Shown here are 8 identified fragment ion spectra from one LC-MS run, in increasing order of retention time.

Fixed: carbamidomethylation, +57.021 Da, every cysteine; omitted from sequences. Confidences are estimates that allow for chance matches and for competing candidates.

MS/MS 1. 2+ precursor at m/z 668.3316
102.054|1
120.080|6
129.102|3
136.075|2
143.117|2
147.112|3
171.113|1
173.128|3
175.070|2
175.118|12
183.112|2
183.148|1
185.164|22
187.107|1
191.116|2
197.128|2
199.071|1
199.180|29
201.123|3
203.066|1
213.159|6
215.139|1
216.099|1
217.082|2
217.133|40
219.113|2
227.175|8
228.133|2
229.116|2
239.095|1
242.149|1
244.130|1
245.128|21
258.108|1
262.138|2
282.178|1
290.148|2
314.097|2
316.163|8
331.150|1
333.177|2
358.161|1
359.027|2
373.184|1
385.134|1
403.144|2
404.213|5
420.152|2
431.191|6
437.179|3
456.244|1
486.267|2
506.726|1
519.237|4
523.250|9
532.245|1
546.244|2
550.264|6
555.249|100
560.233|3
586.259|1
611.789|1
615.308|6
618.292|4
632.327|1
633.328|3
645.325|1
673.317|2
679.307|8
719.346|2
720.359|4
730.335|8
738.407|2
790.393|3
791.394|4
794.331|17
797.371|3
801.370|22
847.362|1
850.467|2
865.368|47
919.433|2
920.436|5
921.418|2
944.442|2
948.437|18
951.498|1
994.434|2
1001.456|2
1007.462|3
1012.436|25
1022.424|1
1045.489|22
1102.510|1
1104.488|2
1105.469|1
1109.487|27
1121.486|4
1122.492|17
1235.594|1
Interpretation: LIPFADEIM(+15.99)DR
Certainty: confident
Calculated mass: 1334.6540 Da
Explained intensity: 74%
Backbone bonds with an ion: 10 of 10
Peak annotations: 175.12 (y1 +R) | 290.15 (y2 +D) | 437.18 (y3 +M(+15.99)) | 550.26 (y4 +I) | 679.31 (y5 +E) | 794.33 (y6 +D) | 865.37 (y7 +A) | 1012.44 (y8 +F) | 506.73 (y8(2+)) | 1109.49 (y9 +P) | 555.25 (y9(2+)) | 611.79 (y10(2+) +I) | 227.18 (b2 +LI) | 373.18 (y3-CH4SO) | 420.15 (y3-NH3) | 486.27 (y4-CH4SO) | 615.31 (y5-CH4SO) | 331.15 (y5-H2O(2+)) | 730.34 (y6-CH4SO) | 801.37 (y7-CH4SO) | 847.36 (y7-H2O) | 948.44 (y8-CH4SO) | 994.43 (y8-H2O) | 1045.49 (y9-CH4SO) | 523.25 (y9-CH4SO(2+)) | 546.24 (y9-H2O(2+)) | 199.18 (a2) | 191.12 (int FA-CO) | 217.13 (int PF-CO) | 219.11 (int FA) | 245.13 (int PF) | 316.16 (int PFA) | 358.16 (int DEI) | 431.19 (int PFAD) | 560.23 (int PFADE) | 673.32 (int PFADEI) | 102.05 (imm. E) | 120.08 (imm. F)

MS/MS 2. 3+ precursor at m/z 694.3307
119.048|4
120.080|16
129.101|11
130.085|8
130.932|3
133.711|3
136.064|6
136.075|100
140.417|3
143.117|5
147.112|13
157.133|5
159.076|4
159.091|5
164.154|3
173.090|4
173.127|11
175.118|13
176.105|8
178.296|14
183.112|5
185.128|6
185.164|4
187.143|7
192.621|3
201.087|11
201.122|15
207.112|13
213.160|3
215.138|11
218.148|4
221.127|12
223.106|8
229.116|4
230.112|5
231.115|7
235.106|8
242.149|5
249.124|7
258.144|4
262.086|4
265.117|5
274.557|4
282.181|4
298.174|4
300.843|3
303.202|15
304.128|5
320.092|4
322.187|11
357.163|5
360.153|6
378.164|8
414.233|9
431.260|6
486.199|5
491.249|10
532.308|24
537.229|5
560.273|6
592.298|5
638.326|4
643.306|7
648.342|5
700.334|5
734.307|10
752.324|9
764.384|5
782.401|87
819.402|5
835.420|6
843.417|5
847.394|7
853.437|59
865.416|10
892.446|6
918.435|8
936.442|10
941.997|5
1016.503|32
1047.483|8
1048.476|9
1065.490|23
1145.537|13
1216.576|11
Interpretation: FTELCTLAEYASYTQGVK
Certainty: confident
Calculated mass: 2079.9823 Da
Explained intensity: 73%
Backbone bonds with an ion: 13 of 17
Peak annotations: 147.11 (y1 +K) | 303.20 (y3 +GV) | 431.26 (y4 +Q) | 532.31 (y5 +T) | 782.40 (y7 +SY) | 853.44 (y8 +A) | 1016.50 (y9 +Y) | 1145.54 (y10 +E) | 1216.58 (y11 +A) | 249.12 (b2 +FT) | 378.16 (b3 +E) | 491.25 (b4 +L) | 752.32 (b6 +CT) | 865.42 (b7 +L) | 936.44 (b8 +A) | 1065.49 (b9 +E) | 129.10 (y1-H2O) | 130.09 (y1-NH3) | 414.23 (y4-NH3) | 258.14 (y5-NH3(2+)) | 764.38 (y7-H2O) | 835.42 (y8-H2O) | 843.42 (y15-H2O(2+)) | 231.12 (b2-H2O) | 360.15 (b3-H2O) | 734.31 (b6-H2O) | 847.39 (b7-H2O) | 918.44 (b8-H2O) | 1047.48 (b9-H2O) | 221.13 (a2) | 157.13 (int LA-CO) | 159.08 (int AS) | 173.09 (int AE-CO) | 185.13 (int LA) | 187.14 (int TL-CO) | 201.09 (int AE) | 207.11 (int YA-CO) | 215.14 (int TL) | 230.11 (int TQ) | 235.11 (int YA) | 262.09 (int CT) | 265.12 (int YT) | 120.08 (imm. F) | 136.08 (imm. Y)

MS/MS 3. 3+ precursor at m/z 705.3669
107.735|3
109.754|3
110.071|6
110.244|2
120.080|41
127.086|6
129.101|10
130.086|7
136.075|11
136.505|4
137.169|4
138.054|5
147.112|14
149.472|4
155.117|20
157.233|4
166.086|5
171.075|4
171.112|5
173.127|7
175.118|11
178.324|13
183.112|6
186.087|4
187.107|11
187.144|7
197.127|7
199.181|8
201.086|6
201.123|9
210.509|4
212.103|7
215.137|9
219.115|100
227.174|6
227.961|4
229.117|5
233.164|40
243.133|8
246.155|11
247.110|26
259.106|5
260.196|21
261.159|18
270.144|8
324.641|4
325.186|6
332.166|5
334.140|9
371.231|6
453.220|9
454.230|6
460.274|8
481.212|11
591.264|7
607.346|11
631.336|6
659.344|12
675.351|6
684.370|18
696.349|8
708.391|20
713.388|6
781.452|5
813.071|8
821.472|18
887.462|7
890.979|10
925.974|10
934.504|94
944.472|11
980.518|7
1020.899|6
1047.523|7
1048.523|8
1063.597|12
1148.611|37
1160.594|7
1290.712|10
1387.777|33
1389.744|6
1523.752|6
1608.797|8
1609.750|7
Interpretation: M(+15.99)VSAANHPNIELITFAEIK
Certainty: confident
Calculated mass: 2113.0878 Da
Explained intensity: 47%
Backbone bonds with an ion: 11 of 18
Peak annotations: 147.11 (y1 +K) | 260.20 (y2 +I) | 460.27 (y4 +AE) | 607.35 (y5 +F) | 708.39 (y6 +T) | 821.47 (y7 +I) | 1063.60 (y9 +EL) | 1290.71 (y11 +NI) | 1387.78 (y12 +P) | 890.98 (y16(2+)) | 247.11 (b2 +M(+15.99)V) | 334.14 (b3 +S) | 129.10 (y1-H2O) | 130.09 (y1-NH3) | 371.23 (y3-H2O) | 925.97 (y17-NH3(2+)) | 183.11 (b2-CH4SO) | 270.14 (b3-CH4SO) | 219.12 (a2) | 186.09 (int AN) | 187.11 (int VS) | 187.14 (int IT-CO) | 197.13 (int IT-H2O) | 199.18 (int LI-CO) | 201.09 (int AE) | 212.10 (int PN) | 215.14 (int IT) | 227.17 (int LI) | 243.13 (int IE) | 325.19 (int PNI) | 454.23 (int PNIE) | 110.07 (imm. H) | 120.08 (imm. F)

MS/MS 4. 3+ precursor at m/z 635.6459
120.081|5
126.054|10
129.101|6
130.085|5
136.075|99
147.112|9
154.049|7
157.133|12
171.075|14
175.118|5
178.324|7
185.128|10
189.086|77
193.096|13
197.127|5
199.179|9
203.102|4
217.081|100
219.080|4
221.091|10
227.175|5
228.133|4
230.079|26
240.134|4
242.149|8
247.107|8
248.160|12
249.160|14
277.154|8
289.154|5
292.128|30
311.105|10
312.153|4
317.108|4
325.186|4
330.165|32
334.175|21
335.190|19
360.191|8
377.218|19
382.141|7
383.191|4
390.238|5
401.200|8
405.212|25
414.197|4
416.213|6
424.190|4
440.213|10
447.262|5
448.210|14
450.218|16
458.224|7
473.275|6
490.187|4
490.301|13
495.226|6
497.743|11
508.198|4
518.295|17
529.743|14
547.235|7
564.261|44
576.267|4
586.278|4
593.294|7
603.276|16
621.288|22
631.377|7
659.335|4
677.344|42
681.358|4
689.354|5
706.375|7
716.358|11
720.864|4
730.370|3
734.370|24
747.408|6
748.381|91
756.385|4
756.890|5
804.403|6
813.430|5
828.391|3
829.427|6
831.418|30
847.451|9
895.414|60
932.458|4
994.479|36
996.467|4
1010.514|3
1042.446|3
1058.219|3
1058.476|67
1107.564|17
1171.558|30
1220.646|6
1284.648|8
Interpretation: SEIAGYLLYM(+15.99)ALNDSTK
Certainty: confident
Calculated mass: 1903.9237 Da
Explained intensity: 83%
Backbone bonds with an ion: 15 of 16
Peak annotations: 147.11 (y1 +K) | 248.16 (y2 +T) | 335.19 (y3 +S) | 450.22 (y4 +D) | 564.26 (y5 +N) | 677.34 (y6 +L) | 748.38 (y7 +A) | 895.41 (y8 +M(+15.99)) | 448.21 (y8(2+)) | 1058.48 (y9 +Y) | 529.74 (y9(2+)) | 1171.56 (y10 +L) | 586.28 (y10(2+)) | 1284.65 (y11 +L) | 217.08 (b2 +SE) | 330.17 (b3 +I) | 401.20 (b4 +A) | 458.22 (b5 +G) | 621.29 (b6 +Y) | 734.37 (b7 +L) | 847.45 (b8 +L) | 1010.51 (b9 +Y) | 129.10 (y1-H2O) | 130.09 (y1-NH3) | 547.24 (y5-NH3) | 659.34 (y6-H2O) | 730.37 (y7-H2O) | 831.42 (y8-CH4SO) | 416.21 (y8-CH4SO(2+)) | 994.48 (y9-CH4SO) | 497.74 (y9-CH4SO(2+)) | 1107.56 (y10-CH4SO) | 1220.65 (y11-CH4SO) | 312.15 (b3-H2O) | 383.19 (b4-H2O) | 440.21 (b5-H2O) | 603.28 (b6-H2O) | 716.36 (b7-H2O) | 189.09 (a2) | 593.29 (a6) | 706.38 (a7) | 157.13 (int IA-CO) | 185.13 (int IA) | 193.10 (int GY-CO) | 199.18 (int LL-CO) | 219.08 (int M(+15.99)A) | 221.09 (int GY) | 227.18 (int LL) | 228.13 (int LN) | 242.15 (int IAG) | 249.16 (int YL-CO) | 277.15 (int YL) | 292.13 (int AGY) | 311.11 (int YM(+15.99)) | 317.11 (int NDS) | 334.18 (int GYL) | 382.14 (int YM(+15.99)A) | 390.24 (int YLL) | 405.21 (int IAGY) | 414.20 (int ALND) | 424.19 (int LYM(+15.99)) | 447.26 (int GYLL) | 495.23 (int LYM(+15.99)A) | 136.08 (imm. Y)

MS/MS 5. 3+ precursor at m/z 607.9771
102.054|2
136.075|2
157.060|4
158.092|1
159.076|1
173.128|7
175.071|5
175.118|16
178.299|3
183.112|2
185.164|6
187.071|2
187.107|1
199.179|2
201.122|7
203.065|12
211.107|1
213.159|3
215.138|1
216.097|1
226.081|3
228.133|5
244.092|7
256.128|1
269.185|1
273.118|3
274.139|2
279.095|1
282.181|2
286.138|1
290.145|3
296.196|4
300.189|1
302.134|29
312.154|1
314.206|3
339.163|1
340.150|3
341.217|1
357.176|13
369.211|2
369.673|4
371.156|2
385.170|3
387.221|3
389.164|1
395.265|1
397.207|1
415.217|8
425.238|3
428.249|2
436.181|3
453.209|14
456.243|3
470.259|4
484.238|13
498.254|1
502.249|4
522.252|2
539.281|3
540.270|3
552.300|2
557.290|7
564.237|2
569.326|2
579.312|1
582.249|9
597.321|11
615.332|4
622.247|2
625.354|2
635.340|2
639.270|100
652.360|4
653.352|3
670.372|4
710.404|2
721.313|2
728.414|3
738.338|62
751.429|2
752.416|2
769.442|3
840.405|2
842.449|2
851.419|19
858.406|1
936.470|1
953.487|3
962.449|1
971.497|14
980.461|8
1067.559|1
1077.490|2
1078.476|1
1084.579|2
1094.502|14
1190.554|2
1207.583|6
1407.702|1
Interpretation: SDVISILNELVGEYDR
Certainty: confident
Calculated mass: 1820.9156 Da
Explained intensity: 86%
Backbone bonds with an ion: 14 of 15
Peak annotations: 175.12 (y1 +R) | 290.15 (y2 +D) | 453.21 (y3 +Y) | 582.25 (y4 +E) | 639.27 (y5 +G) | 738.34 (y6 +V) | 369.67 (y6(2+)) | 851.42 (y7 +L) | 980.46 (y8 +E) | 1094.50 (y9 +N) | 1207.58 (y10 +L) | 1407.70 (y12 +SI) | 203.07 (b2 +SD) | 302.13 (b3 +V) | 415.22 (b4 +I) | 502.25 (b5 +S) | 615.33 (b6 +I) | 728.41 (b7 +L) | 842.45 (b8 +N) | 971.50 (b9 +E) | 1084.58 (b10 +L) | 158.09 (y1-NH3) | 273.12 (y2-NH3) | 436.18 (y3-NH3) | 564.24 (y4-H2O) | 622.25 (y5-NH3) | 721.31 (y6-NH3) | 962.45 (y8-H2O) | 1077.49 (y9-NH3) | 1190.55 (y10-NH3) | 397.21 (b4-H2O) | 484.24 (b5-H2O) | 597.32 (b6-H2O) | 710.40 (b7-H2O) | 953.49 (b9-H2O) | 1067.56 (b10-NH3) | 175.07 (a2) | 274.14 (a3) | 387.22 (a4) | 159.08 (int GE-CO) | 173.13 (int IS-CO) | 183.11 (int IS-H2O) | 185.16 (int VI-CO) | 187.07 (int GE) | 201.12 (int IS) | 213.16 (int VI) | 216.10 (int NE-CO) | 226.08 (int NE-H2O) | 228.13 (int LN) | 244.09 (int NE) | 279.10 (int YD) | 282.18 (int VIS-H2O) | 286.14 (int VGE) | 296.20 (int ISI-H2O) | 300.19 (int VIS) | 314.21 (int ISI) | 339.16 (int LNE-H2O) | 341.22 (int ILN) | 357.18 (int LNE) | 428.25 (int SILN) | 456.24 (int NELV) | 470.26 (int ILNE) | 102.05 (imm. E) | 136.08 (imm. Y)

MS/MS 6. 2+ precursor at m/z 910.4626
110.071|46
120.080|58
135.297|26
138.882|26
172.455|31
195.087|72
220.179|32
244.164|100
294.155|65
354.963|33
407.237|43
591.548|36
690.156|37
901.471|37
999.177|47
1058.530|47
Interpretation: HGVIDFIEFLEEFPK
Certainty: probable
Calculated mass: 1818.9192 Da
Explained intensity: 59%
Backbone bonds with an ion: 5 of 14
Peak annotations: 244.16 (y2 +PK) | 195.09 (b2 +HG) | 294.16 (b3 +V) | 407.24 (b4 +I) | 1058.53 (b9) | 110.07 (imm. H) | 120.08 (imm. F)

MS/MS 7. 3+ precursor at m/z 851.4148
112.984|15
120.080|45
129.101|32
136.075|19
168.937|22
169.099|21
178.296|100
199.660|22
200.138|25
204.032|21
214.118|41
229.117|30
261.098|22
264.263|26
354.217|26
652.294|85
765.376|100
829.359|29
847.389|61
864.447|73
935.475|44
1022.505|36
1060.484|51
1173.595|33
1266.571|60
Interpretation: M(+15.99)DGVESIVVNLLDESAVINFDEK
Certainty: probable
Calculated mass: 2551.2364 Da
Explained intensity: 67%
Backbone bonds with an ion: 9 of 22
Peak annotations: 652.29 (y5) | 765.38 (y6 +I) | 864.45 (y7 +V) | 935.48 (y8 +A) | 1022.51 (y9 +S) | 1266.57 (y11 +DE) | 847.39 (b8) | 1060.48 (b10 +VN) | 1173.60 (b11 +L) | 129.10 (y1-H2O) | 214.12 (int VN) | 229.12 (int VE) | 120.08 (imm. F)

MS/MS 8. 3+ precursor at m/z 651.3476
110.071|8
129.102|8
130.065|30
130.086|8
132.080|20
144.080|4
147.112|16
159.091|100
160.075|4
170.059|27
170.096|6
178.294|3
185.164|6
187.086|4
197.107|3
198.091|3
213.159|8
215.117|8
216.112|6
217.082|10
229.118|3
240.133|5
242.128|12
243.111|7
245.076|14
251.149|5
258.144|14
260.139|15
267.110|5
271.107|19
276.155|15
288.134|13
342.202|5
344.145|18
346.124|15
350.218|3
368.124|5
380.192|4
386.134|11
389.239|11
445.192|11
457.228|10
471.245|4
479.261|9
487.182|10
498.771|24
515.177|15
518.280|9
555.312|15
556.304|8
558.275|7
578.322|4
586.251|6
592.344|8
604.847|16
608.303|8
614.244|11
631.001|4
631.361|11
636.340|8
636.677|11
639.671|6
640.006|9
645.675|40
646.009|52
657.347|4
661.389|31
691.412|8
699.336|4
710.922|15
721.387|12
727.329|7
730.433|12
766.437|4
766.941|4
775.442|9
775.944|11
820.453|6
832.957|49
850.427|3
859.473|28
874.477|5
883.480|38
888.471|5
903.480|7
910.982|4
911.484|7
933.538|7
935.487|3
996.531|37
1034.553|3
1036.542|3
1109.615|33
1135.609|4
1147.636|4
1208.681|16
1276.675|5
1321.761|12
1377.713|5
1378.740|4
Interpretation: WTDEVLVLHEVLEIEK
Certainty: confident
Calculated mass: 1951.0302 Da
Explained intensity: 67%
Backbone bonds with an ion: 15 of 15
Peak annotations: 147.11 (y1 +K) | 276.16 (y2 +E) | 389.24 (y3 +I) | 518.28 (y4 +E) | 631.36 (y5 +L) | 730.43 (y6 +V) | 859.47 (y7 +E) | 996.53 (y8 +H) | 498.77 (y8(2+)) | 1109.62 (y9 +L) | 555.31 (y9(2+)) | 1208.68 (y10 +V) | 604.85 (y10(2+)) | 1321.76 (y11 +L) | 661.39 (y11(2+)) | 710.92 (y12(2+) +V) | 775.44 (y13(2+) +E) | 832.96 (y14(2+) +D) | 883.48 (y15(2+) +T) | 288.13 (b2 +WT) | 129.10 (y1-H2O) | 130.09 (y1-NH3) | 258.14 (y2-H2O) | 766.44 (y13-H2O(2+)) | 874.48 (y15-H2O(2+)) | 260.14 (a2) | 645.68 (parent-NH3(3+)) | 185.16 (int VL-CO) | 213.16 (int VL) | 217.08 (int TD) | 229.12 (int EV) | 245.08 (int DE) | 251.15 (int LH) | 267.11 (int HE) | 342.20 (int EVL) | 344.15 (int DEV) | 346.12 (int TDE) | 350.22 (int VLH) | 380.19 (int LHE) | 445.19 (int TDEV) | 457.23 (int DEVL) | 471.25 (int EVLE) | 479.26 (int VLHE) | 110.07 (imm. H) | 159.09 (imm. W) | 646.01 (parent-NH3(3+) iso1) | 766.94 (y13-H2O(2+) iso1) | 775.94 (y13(2+) iso1)

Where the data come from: This sample is of Methanococcus maripaludis origin. The study identifies proteins that interact with the nickel metallochaperones HypA and HypB in the methanogen Methanococcus maripaludis. Strep-tagged HypA or HypB was overexpressed in M. maripaludis and affinity purified, and co-purifying proteins were identified by LC-MS/MS. Strep-tagged bait proteins purified on Strep-Tactin resin; bait-containing fractions combined and processed (some as gel bands); LC-MS/MS on Orbitrap Fusion Lumos. The digesting enzyme was trypsin. Spectrometer: Orbitrap Fusion Lumos.